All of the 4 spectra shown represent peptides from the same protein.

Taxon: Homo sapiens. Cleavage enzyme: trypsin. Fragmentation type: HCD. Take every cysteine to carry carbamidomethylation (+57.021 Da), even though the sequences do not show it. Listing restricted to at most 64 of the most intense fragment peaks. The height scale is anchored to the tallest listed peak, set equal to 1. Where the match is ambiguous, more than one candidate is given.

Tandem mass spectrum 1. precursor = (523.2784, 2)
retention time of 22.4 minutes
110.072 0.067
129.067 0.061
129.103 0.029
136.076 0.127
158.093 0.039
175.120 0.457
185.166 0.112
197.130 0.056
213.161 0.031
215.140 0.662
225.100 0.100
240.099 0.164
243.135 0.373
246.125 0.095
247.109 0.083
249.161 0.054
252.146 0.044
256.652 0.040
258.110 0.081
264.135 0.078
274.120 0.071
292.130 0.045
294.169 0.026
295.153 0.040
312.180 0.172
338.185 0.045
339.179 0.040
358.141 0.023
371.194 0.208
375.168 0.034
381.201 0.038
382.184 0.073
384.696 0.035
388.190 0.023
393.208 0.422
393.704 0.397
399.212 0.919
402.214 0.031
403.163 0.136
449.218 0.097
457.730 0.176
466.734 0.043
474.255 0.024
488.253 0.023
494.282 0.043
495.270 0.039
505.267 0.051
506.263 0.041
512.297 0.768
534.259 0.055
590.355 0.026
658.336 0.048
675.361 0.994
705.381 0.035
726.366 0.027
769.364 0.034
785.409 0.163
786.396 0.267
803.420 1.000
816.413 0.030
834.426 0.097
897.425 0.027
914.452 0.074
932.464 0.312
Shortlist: {"IQ(+0.98)QYISHR": 0.99}
Labelled peaks:
ion	m/z
y6	803.420
y5	675.361
y3	399.212
y4	512.297
a2	215.140
y1	175.120
y6-H2O 2+	393.208
y6-NH3 2+	393.704
b2	243.135
y7	932.464
y6-NH3	786.396
b3	371.194
y7-H2O 2+	457.730
y2	312.180
y6-H2O	785.409
imm. Y	136.076
int. SH	225.100
int. Q(+0.98)Q	258.110
int. QY-CO	264.135
y7-H2O	914.452
y3-NH3	382.184
imm. H	110.072
b4	534.259
y5-NH3	658.336
y5 2+	338.185
int. QY	292.130
y7 2+	466.734
y4-H2O	494.282
a4	506.263
y2-NH3	295.153
y4 2+	256.652
y1-NH3	158.093
y4-NH3	495.270
y3-H2O	381.201
y6 2+	402.214
y2-H2O	294.169

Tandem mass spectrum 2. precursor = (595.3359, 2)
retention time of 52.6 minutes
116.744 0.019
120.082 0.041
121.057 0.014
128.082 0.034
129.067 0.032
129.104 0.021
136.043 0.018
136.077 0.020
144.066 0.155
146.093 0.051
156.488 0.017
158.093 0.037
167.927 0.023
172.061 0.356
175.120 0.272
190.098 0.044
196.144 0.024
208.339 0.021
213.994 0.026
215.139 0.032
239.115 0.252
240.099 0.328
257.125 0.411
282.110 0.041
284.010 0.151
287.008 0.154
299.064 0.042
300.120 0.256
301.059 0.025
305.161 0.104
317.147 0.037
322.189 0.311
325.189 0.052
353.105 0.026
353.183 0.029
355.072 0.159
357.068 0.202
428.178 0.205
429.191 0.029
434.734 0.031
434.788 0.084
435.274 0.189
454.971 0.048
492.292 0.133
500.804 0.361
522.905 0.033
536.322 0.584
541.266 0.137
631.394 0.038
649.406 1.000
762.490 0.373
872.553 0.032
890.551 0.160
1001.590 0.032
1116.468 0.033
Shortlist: {"(+42.01)-EQQILTLFR": 0.99}
Labelled peaks:
ion	m/z
y5	649.406
y4	536.322
int. QQ	257.125
y6	762.490
y8-H2O 2+	500.804
b1	172.061
y2	322.189
y1	175.120
b2	300.120
b3	428.178
y3	435.274
y7	890.551
a1	144.066
b4	541.266
y2-NH3	305.161
b2-H2O	282.110
imm. F	120.082
y5-H2O	631.394
y1-NH3	158.093
y8-NH3	1001.590
int. LT	215.139

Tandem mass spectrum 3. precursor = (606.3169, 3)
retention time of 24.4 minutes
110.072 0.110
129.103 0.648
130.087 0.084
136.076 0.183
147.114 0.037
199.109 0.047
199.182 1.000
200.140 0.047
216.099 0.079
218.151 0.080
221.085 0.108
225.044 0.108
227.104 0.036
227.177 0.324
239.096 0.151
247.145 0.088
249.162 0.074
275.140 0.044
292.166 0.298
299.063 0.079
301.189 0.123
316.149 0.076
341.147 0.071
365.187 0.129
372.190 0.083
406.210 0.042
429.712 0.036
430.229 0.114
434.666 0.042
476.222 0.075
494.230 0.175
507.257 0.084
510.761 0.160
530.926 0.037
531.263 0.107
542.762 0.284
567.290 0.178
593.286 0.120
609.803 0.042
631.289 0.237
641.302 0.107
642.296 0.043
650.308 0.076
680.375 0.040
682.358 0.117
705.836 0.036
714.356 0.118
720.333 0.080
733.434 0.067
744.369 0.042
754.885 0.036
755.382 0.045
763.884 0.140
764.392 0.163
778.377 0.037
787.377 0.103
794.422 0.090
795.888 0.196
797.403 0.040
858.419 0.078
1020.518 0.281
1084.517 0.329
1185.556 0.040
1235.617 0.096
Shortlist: {"IIYKNTPENLHEM(+15.99)AK": 0.99}
Labelled peaks:
ion	m/z
a2	199.182
y1-H2O	129.103
y9	1084.517
b2	227.177
int. YK	292.166
y9 2+	542.762
y9-CH4SO	1020.518
y5	631.289
y13 2+	795.888
imm. Y	136.076
y5-CH4SO	567.290
y4	494.230
y13-CH4SO 2+ M+1	764.392
y9-CH4SO 2+	510.761
y13-CH4SO 2+	763.884
y3	365.187
y3-CH4SO	301.189
y10 2+	593.286
y12 2+	714.356
y12-CH4SO 2+	682.358
y4-CH4SO	430.229
imm. H	110.072
y11-H2O 2+	641.302
y13-NH3 2+	787.377
y11-CH4SO	1235.617
y7-CH4SO	794.422
int. YKNT	507.257
y1-NH3	130.087
y2	218.151
int. PENLHE	720.333
int. NT	216.099
y7	858.419
y5 2+	316.149
y11 2+	650.308
y4-H2O	476.222
int. PEN	341.147
b6	733.434
int. TP	199.109
y2-H2O	200.140
y6	744.369
int. YKN	406.210
y6-CH4SO	680.375
y10	1185.556
y1	147.114
y13 3+	530.926
y7 2+	429.712
y12-NH3 2+	705.836
int. PE	227.104

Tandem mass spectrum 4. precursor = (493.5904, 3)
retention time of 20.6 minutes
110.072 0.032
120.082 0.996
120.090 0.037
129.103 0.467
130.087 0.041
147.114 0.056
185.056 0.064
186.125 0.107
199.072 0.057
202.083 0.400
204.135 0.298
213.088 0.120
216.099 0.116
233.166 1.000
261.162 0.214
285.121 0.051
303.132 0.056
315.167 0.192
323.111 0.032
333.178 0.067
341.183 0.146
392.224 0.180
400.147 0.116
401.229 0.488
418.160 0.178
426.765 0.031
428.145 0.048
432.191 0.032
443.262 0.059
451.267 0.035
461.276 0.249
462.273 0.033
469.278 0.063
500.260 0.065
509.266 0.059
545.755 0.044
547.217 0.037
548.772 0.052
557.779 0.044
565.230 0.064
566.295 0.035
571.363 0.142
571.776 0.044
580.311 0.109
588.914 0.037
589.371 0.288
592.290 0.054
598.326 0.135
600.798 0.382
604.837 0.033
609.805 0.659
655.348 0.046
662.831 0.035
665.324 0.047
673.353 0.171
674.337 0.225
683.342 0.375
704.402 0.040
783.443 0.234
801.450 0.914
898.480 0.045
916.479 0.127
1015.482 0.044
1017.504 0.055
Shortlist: {"IFSNTDPDKKWK": 0.90}
Labelled peaks:
ion	m/z
a2	233.166
imm. F	120.082
y6	801.450
y10 2+	609.805
y6 2+	401.229
y10-H2O 2+	600.798
y11 2+	683.342
y4	589.371
y3	461.276
y6-H2O	783.443
y11-H2O 2+	674.337
b2	261.162
y6-H2O 2+	392.224
y4-H2O	571.363
y7	916.479
y8-H2O 2+	500.260
y8 2+	509.266
y1	147.114
int. PDKKW	655.348
y7-H2O	898.480
y9-NH3 2+	557.779
y1-NH3	130.087
y5	704.402
y9 2+	566.295

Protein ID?
Endoribonuclease LACTB2 (LACTB2, Q53H82).

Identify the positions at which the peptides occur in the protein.
IQQYISHR (210-217), EQQILTLFR (221-229), IIYKNTPENLHEMAK (244-258), IFSNTDPDKKWK (274-285).

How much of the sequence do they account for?
That is 44 of 288 residues, so 15%.